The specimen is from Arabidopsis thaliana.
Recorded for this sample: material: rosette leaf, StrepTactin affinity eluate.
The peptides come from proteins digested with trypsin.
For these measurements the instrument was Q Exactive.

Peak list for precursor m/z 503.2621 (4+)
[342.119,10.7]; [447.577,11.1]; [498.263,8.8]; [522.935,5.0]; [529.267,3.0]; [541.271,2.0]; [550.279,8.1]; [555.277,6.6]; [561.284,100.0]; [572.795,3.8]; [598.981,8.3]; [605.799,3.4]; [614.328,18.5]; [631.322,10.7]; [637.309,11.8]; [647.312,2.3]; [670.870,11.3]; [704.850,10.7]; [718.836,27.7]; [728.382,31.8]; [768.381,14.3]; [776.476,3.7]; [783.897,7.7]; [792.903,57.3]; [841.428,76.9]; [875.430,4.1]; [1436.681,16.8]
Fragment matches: 550.279 -> y8++, 614.328 -> y9++, 670.870 -> y10++, 447.577 -> y10+++, 728.382 -> y11++, 792.903 -> y12++, 841.428 -> y13++, 561.284 -> y13+++, 598.981 -> y14+++, 555.277 -> b5, 541.271 -> y8-H2O++, 605.799 -> y9-NH3++, 783.897 -> y12-H2O++
Assignment: TNLPEDLKERFEEYVK
Match confidence: 0.90
Modified residues: none; Precursor error: +4.3 ppm; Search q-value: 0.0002; Order not shown by the fragments: T1-N2, E9-K16